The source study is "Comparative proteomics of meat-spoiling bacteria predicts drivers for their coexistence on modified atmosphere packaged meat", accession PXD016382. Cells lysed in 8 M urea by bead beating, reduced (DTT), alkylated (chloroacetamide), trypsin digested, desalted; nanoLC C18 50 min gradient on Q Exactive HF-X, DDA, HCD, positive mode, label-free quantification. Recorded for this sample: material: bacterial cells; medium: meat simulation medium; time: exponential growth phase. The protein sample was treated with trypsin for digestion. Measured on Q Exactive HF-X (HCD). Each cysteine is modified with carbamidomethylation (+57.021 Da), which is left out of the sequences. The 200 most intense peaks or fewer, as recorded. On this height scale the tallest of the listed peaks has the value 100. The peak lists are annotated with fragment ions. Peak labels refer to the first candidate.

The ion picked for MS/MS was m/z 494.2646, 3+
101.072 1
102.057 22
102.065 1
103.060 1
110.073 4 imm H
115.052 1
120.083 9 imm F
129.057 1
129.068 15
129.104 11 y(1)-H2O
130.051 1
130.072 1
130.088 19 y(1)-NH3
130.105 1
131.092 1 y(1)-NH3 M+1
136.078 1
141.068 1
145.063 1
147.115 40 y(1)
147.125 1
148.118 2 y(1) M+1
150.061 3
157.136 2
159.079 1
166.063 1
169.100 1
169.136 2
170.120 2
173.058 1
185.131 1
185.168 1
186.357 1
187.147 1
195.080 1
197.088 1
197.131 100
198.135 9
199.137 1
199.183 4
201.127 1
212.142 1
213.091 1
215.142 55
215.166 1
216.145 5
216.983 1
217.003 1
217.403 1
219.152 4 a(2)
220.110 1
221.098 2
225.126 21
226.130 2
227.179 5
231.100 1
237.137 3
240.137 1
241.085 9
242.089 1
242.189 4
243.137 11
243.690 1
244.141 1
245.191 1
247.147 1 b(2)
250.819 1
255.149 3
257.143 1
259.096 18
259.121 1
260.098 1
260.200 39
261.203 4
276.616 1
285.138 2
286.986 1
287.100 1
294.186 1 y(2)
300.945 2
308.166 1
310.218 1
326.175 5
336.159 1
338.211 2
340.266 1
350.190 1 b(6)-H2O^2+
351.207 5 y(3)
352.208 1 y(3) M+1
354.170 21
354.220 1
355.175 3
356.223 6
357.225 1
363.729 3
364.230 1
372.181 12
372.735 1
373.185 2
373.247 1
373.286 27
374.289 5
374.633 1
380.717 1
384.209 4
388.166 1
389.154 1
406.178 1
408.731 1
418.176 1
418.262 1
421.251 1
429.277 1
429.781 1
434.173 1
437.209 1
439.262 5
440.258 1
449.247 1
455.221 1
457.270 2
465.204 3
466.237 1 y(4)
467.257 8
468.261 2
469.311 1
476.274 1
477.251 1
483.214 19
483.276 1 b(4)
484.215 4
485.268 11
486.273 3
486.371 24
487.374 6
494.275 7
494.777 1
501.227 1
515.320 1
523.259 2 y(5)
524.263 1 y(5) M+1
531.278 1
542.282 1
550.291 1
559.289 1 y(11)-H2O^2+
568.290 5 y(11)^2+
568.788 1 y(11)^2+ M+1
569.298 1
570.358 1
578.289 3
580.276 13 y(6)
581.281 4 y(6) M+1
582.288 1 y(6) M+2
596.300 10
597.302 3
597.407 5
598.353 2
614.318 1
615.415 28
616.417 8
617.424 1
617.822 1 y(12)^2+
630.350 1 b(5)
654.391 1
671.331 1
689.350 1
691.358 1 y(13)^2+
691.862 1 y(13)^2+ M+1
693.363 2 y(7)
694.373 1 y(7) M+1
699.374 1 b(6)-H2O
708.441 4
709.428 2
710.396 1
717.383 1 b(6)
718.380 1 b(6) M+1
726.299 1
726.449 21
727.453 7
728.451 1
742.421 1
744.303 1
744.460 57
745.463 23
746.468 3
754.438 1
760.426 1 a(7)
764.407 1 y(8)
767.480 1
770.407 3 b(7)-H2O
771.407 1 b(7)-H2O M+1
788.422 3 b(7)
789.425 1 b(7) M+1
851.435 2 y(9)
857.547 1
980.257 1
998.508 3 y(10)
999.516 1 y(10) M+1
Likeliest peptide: VFVHFSAIGGDGFK
Estimated probability: 0.99
Competing matches: none
Formula: C71H101N17O18
Intensity explained: 16%
Measured neutral mass: 1479.772 Da
Cleavage: one end was not made by the enzyme
Residues the ladder does not order: none